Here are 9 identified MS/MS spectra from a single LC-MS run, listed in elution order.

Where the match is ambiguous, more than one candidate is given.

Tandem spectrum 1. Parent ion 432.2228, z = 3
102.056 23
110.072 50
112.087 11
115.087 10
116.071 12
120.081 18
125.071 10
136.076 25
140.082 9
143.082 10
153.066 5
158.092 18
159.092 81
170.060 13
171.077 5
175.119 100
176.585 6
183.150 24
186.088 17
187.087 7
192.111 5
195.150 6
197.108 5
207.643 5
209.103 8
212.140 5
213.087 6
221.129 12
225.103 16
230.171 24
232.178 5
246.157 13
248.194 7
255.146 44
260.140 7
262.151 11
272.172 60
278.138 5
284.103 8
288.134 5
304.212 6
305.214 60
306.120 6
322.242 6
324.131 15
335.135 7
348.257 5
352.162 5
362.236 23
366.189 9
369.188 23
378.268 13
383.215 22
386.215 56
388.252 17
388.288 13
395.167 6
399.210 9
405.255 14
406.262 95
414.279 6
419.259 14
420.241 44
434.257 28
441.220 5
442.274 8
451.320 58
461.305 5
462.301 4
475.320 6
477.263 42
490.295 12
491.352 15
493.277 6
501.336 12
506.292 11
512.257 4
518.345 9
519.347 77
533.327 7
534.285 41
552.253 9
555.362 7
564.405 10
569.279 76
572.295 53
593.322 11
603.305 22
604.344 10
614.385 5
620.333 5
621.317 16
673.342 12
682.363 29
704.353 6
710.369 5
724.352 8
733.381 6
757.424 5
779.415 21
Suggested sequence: (tmtpro)-DGGSTWNPR at M+1 - almost certain, 99%
Mods: a TMTpro tag on the N-terminus
Order taken from the database: none
Marked peaks: imm(R-NH3) = 112.087 | y1-NH3 = 158.092 | imm(W) = 159.092 | y1 = 175.119 | y2-NH3 = 255.146 | y2 = 272.172 | y4-NH3 2+ = 278.138 | whole tag = 305.214 | y3-NH3 = 369.188 | y3 = 386.215 | b1 = 420.241 | b2 = 477.263 | a3 = 506.292 | b3 = 534.285 | y4 = 572.295 | a4 = 593.322 | b4-H2O = 603.305 | b4 = 621.317 | y5 = 673.342 | b5-H2O = 704.353

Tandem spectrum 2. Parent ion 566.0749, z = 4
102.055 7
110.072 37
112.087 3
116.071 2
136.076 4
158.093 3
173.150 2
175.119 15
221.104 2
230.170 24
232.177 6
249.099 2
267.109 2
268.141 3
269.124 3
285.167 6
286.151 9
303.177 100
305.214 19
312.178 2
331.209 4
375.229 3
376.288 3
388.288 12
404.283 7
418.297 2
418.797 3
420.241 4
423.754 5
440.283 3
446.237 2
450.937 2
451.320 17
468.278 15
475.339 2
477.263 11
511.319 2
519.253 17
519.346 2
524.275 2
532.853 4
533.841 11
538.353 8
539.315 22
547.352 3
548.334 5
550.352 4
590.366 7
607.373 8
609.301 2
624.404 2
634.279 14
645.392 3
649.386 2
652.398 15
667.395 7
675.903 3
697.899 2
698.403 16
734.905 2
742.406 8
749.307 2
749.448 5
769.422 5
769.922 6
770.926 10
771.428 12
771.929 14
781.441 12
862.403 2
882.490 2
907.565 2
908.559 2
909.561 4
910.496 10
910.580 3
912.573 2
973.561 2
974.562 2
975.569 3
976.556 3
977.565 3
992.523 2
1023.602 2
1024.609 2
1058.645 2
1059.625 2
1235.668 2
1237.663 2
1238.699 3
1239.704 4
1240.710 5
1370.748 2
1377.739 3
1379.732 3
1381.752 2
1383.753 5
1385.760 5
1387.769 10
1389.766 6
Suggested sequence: (tmtpro)-YAIEEHNK(tmtpro)ESK(tmtpro) at M+1 - almost certain, 99%
Mods: a TMTpro tag on the N-terminus, a TMTpro tag on K8 and a TMTpro tag on K11
Order taken from the database: none
Marked peaks: imm(E) = 102.055 | imm(H) = 110.072 | imm(Y) = 136.076 | whole tag = 305.214 | a1 = 440.283 | y6 3+ = 450.937 | y1 = 451.320 | b1 = 468.278 | a2 = 511.319 | b6 2+ = 524.275 | y2 = 538.353 | b2 = 539.315 | y4 2+ = 550.352 | y5 2+ = 607.373 | a3 = 624.404 | y3-H2O = 649.386 | b3 = 652.398 | y3 = 667.395 | y6 2+ = 675.903 | b4 = 781.441

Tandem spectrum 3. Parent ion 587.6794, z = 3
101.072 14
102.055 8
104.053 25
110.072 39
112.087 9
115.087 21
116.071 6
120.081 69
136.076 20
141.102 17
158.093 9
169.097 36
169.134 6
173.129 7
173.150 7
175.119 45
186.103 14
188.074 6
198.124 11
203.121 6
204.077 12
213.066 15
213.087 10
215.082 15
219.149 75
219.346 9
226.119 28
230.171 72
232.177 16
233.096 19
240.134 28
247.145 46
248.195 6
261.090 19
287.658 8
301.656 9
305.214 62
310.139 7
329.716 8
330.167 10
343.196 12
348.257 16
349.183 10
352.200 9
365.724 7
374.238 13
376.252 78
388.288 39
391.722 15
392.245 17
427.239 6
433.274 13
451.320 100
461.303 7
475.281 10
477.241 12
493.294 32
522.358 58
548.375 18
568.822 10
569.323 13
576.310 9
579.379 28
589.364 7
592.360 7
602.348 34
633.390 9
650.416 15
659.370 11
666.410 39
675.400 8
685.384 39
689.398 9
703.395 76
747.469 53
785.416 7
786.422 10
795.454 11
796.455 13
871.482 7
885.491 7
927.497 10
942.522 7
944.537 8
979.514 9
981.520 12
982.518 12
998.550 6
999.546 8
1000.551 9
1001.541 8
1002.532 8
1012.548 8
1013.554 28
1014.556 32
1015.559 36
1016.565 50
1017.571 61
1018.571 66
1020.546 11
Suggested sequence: (tmtpro)-APETPAAAPQK(tmtpro)A at M+1 - almost certain, 99%
Mods: a TMTpro tag on the N-terminus and a TMTpro tag on K11
Taxon: Arabidopsis thaliana
Order taken from the database: P2-E3, P5-A6, K11-A12
Marked peaks: imm(Q) = 101.072 | imm(E) = 102.055 | PAA internal = 240.134 | whole tag = 305.214 | a1 = 348.257 | y4-NH3 2+ = 365.724 | y4 2+ = 374.238 | b1 = 376.252 | y2 = 522.358 | b3 = 602.348 | y3-NH3 = 633.390 | y3 = 650.416 | a4 = 675.400 | b4-H2O = 685.384 | b4 = 703.395 | y4 = 747.469 | b6 = 871.482 | b7 = 942.522 | b8 = 1013.554 | b8 iso1 = 1014.556 | b8 iso2 = 1015.559

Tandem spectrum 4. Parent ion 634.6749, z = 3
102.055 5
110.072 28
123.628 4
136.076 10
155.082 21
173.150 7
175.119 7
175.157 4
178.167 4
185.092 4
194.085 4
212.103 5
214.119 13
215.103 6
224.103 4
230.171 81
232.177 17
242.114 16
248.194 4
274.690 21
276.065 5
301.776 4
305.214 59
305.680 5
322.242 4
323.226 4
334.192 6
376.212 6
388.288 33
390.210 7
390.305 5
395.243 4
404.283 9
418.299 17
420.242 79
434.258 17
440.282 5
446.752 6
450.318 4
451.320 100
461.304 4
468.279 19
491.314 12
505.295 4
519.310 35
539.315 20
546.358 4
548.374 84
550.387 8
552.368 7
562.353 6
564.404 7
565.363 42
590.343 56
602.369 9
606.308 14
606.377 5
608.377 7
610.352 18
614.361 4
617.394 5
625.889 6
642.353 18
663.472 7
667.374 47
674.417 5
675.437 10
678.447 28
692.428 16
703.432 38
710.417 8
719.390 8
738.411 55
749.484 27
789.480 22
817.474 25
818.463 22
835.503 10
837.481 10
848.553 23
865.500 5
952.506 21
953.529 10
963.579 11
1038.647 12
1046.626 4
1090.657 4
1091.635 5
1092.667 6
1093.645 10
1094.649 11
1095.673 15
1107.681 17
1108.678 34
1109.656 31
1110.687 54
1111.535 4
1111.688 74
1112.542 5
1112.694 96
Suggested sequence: (tmtpro)-YAAGAVDC(cam)PGSPK(tmtpro) at M+1 - almost certain, 99%
Mods: a TMTpro tag on the N-terminus, carbamidomethylation on C8 and a TMTpro tag on K13
Order taken from the database: G10-S11
Marked peaks: imm(Y) = 136.076 | PGS-H2O internal = 224.103 | PGS internal = 242.114 | y2 2+ = 274.690 | whole tag = 305.214 | y5 2+ = 395.243 | a1 = 440.282 | y1 = 451.320 | b1 = 468.279 | b2 = 539.315 | y2 = 548.374 | b3 = 610.352 | y3-H2O = 617.394 | b4 = 667.374 | y4-H2O = 674.417 | y4 = 692.428 | a5 = 710.417 | b5 = 738.411 | y5 = 789.480 | b6 = 837.481 | b7 = 952.506 | b8 = 1112.542

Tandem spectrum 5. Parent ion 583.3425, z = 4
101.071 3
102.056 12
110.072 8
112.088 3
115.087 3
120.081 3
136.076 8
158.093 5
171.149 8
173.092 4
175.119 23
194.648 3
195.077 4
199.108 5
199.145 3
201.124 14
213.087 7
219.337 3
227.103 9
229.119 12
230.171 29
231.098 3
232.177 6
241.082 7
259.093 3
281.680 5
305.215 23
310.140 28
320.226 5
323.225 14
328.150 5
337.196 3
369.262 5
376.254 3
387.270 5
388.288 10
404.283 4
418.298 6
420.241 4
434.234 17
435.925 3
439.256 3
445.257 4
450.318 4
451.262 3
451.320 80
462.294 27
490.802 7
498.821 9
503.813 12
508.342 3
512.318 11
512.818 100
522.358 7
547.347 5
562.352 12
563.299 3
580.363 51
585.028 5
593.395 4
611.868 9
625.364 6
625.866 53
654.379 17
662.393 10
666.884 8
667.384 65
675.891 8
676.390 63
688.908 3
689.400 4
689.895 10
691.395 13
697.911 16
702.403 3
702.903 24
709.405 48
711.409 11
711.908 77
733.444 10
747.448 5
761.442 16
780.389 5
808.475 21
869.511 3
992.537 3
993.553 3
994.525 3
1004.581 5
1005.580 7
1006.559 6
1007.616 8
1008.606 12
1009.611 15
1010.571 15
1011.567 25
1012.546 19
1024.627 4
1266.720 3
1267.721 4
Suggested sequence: (tmtpro)-K(tmtpro)GETPETAVVEEK(tmtpro) at M+1 - almost certain, 99%
Mods: a TMTpro tag on the N-terminus, a TMTpro tag on K1 and a TMTpro tag on K13
Taxon: Arabidopsis thaliana
Order taken from the database: G2-E3, P5-E6
Marked peaks: imm(E) = 102.056 | VV-CO internal = 171.149 | TA internal = 173.092 | TP internal = 199.108 | VV internal = 199.145 | VE-CO internal = 201.124 | ET-H2O internal = 213.087 | PE internal = 227.103 | VE internal = 229.119 | ET internal = 231.098 | EE-H2O internal = 241.082 | EE internal = 259.093 | y2-H2O 2+ = 281.680 | whole tag = 305.215 | ETP-H2O internal = 310.140 | ETP internal = 328.150 | b1 2+ = 369.262 | y1 = 451.320 | b3 2+ = 462.294 | b4-H2O 2+ = 503.813 | b4 2+ = 512.818 | y2-H2O = 562.352 | y2 = 580.363 | b6 2+ = 625.866 | b7-H2O 2+ = 667.384 | b7 2+ = 676.390 | y3-H2O = 691.395 | b8-H2O 2+ = 702.903 | y3 = 709.405 | b8 2+ = 711.908 | b9 2+ = 761.442 | y4 = 808.475 | b4 = 1024.627

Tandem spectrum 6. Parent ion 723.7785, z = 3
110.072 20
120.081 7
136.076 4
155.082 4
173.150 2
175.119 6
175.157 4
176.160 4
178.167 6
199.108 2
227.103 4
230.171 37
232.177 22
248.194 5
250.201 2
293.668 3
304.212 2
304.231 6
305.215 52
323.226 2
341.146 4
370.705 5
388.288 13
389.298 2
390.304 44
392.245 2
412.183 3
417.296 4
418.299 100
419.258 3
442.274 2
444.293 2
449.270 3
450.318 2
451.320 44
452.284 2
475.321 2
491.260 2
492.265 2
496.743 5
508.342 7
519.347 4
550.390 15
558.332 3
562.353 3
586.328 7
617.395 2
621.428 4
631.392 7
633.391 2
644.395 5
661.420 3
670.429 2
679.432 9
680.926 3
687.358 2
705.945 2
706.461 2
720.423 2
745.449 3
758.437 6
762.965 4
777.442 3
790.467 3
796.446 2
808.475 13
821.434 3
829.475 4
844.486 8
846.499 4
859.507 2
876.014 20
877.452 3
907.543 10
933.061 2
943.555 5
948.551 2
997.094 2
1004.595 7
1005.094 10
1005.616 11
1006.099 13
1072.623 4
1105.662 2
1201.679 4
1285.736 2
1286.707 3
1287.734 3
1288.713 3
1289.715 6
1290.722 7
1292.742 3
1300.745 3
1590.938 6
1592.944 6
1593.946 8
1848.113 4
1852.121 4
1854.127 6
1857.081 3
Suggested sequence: (tmtpro)-LPENAK(tmtpro)VEEVK(tmtpro) at M+1 - almost certain, 99%
Mods: a TMTpro tag on the N-terminus, a TMTpro tag on K6 and a TMTpro tag on K11
Taxon: Arabidopsis thaliana
Order taken from the database: P2-E3
Marked peaks: PE-CO internal = 199.108 | PE internal = 227.103 | whole tag = 305.215 | PEN internal = 341.146 | a1 = 390.304 | PENA internal = 412.183 | b1 = 418.299 | y1 = 451.320 | y2 = 550.390 | b6 2+ = 631.392 | b3 = 644.395 | y3-H2O = 661.420 | y6 2+ = 670.429 | y3 = 679.432 | b7 2+ = 680.926 | y7 2+ = 705.945 | b8 2+ = 745.449 | b4 = 758.437 | y8 2+ = 762.965 | y4-H2O = 790.467 | y4 = 808.475 | b5 = 829.475 | PENAK(tmtpro) internal = 844.486 | b10 2+ = 859.507 | y10 2+ = 876.014 | y5 = 907.543 | PENAK(tmtpro)V internal = 943.555

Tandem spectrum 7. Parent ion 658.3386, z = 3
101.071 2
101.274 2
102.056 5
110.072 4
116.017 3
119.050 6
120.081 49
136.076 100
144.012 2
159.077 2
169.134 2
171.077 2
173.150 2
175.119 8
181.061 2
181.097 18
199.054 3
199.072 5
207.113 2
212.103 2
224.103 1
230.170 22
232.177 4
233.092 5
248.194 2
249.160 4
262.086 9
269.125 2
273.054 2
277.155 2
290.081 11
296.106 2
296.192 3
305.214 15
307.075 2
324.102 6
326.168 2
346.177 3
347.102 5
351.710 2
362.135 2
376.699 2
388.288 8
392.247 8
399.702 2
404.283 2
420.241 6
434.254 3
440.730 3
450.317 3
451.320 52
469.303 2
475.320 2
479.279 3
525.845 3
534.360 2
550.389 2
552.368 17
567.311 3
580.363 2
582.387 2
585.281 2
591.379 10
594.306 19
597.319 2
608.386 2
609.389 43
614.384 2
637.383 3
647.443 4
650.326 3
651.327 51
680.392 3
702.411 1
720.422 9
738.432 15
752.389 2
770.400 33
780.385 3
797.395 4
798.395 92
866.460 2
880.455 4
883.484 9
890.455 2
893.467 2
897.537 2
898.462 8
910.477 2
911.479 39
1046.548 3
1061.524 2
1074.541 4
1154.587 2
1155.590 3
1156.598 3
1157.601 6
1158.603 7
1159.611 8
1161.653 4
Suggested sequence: (tmtpro)-SSDGFLYC(cam)EGTK(tmtpro) at M+1 - almost certain, 99%
Mods: a TMTpro tag on the N-terminus, carbamidomethylation on C8 and a TMTpro tag on K12
Order taken from the database: none
Marked peaks: imm(E) = 102.056 | imm(F) = 120.081 | imm(Y) = 136.076 | GT internal = 159.077 | LY-CO internal = 249.160 | C(cam)E-CO internal = 262.086 | LY internal = 277.155 | C(cam)E internal = 290.081 | YC(cam)-CO internal = 296.106 | y3-H2O 2+ = 296.192 | whole tag = 305.214 | YC(cam) internal = 324.102 | C(cam)EG internal = 347.102 | b1 = 392.247 | y5-H2O 2+ = 440.730 | y1 = 451.320 | b2 = 479.279 | y2-H2O = 534.360 | y2 = 552.368 | y3-H2O = 591.379 | b3 = 594.306 | y3 = 609.389 | b4 = 651.327 | y4-H2O = 720.422 | y4 = 738.432 | a5 = 770.400 | b5-H2O = 780.385 | b5 = 798.395 | y5-H2O = 880.455 | a6 = 883.484 | b6-H2O = 893.467 | y5 = 898.462 | b6 = 911.479 | a7 = 1046.548 | y6 = 1061.524 | b7 = 1074.541 | y7-H2O = 1156.598 | y7-H2O iso1 = 1157.601 | y7-H2O iso2 = 1158.603 | y7-H2O iso3 = 1159.611

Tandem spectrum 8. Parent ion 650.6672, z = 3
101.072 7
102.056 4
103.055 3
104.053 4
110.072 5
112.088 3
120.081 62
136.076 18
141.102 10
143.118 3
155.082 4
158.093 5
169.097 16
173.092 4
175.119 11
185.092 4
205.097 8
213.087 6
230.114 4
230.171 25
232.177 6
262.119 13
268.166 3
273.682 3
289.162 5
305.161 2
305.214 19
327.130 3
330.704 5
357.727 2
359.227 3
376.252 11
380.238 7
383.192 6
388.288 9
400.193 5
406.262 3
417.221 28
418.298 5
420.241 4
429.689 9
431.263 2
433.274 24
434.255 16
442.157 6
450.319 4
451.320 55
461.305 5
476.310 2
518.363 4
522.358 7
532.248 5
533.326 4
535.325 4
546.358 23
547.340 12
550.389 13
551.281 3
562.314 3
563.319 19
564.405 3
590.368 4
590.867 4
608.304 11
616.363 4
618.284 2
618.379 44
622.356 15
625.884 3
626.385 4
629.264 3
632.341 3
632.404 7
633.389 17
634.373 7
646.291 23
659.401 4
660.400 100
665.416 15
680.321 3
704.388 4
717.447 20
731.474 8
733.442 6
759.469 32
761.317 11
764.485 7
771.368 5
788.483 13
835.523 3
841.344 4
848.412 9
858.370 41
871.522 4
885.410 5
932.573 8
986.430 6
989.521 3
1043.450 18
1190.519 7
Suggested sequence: (tmtpro)-AGLNVFGGAPDNDQGGR at M+1 - almost certain, 99%
Mods: a TMTpro tag on the N-terminus
Order taken from the database: G8-A9
Marked peaks: imm(Q) = 101.072 | imm(R-NH3) = 112.088 | imm(F) = 120.081 | AP-CO internal = 141.102 | y1-NH3 = 158.093 | AP internal = 169.097 | y1 = 175.119 | PD-CO internal = 185.092 | FG internal = 205.097 | PD internal = 213.087 | FGG internal = 262.119 | y3 = 289.162 | whole tag = 305.214 | PDN internal = 327.130 | b1 = 376.252 | y4-NH3 = 400.193 | y4 = 417.221 | y8 2+ = 429.689 | b2 = 433.274 | PDND internal = 442.157 | a3 = 518.363 | y5 = 532.248 | b3 = 546.358 | y6-NH3 = 629.264 | a4 = 632.404 | y6 = 646.291 | b4 = 660.400 | a5 = 731.474 | b5 = 759.469 | y7 = 761.317 | y8-NH3 = 841.344 | y8 = 858.370 | y10 = 986.430 | y11 = 1043.450 | y12 = 1190.519

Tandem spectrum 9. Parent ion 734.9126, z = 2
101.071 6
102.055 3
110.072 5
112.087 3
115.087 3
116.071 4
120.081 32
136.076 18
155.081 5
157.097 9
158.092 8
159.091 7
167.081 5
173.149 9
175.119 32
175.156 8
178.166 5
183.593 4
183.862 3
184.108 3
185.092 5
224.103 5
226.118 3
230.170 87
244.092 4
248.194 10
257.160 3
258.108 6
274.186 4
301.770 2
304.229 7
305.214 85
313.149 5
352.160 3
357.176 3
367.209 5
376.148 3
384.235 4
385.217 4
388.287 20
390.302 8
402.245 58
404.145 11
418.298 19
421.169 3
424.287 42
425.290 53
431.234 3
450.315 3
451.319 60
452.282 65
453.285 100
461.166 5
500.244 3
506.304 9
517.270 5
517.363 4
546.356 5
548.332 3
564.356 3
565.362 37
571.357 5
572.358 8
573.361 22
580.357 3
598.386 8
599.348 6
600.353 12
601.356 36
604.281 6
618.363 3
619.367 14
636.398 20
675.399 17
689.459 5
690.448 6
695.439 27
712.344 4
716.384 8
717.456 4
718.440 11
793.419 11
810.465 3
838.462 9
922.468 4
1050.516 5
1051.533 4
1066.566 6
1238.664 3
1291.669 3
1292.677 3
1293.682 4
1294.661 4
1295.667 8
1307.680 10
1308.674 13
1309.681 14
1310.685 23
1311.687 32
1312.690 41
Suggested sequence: (tmtpro)-LQEYLDQVR at M+1 - almost certain, 99%
Mods: a TMTpro tag on the N-terminus
Order taken from the database: none
Marked peaks: imm(Q) = 101.071 | imm(E) = 102.055 | imm(R-NH3) = 112.087 | imm(Y) = 136.076 | y1-NH3 = 158.092 | y1 = 175.119 | y2-NH3 = 257.160 | y2 = 274.186 | whole tag = 305.214 | y3-H2O = 384.235 | y3-NH3 = 385.217 | a1 = 390.302 | y3 = 402.245 | b1 = 418.298 | y4-NH3 = 500.244 | y4 = 517.270 | b2 = 546.356 | b3 = 675.399 | y6 = 793.419 | a4 = 810.465 | b4 = 838.462 | y7 = 922.468 | y8 = 1050.516 | b6 = 1066.566

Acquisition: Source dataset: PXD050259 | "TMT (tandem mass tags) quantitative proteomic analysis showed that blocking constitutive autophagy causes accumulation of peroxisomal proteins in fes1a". In terms of species, the sample is from Arabidopsis thaliana. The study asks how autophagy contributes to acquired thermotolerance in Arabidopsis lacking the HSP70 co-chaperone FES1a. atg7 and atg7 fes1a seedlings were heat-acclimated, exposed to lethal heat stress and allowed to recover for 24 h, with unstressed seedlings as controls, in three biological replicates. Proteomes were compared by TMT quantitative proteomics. Recorded for this sample: material: seedlings; medium: MS solid medium. Proteins were subjected to digestion with trypsin. Which instrument and fragmentation? Q Exactive HF and HCD.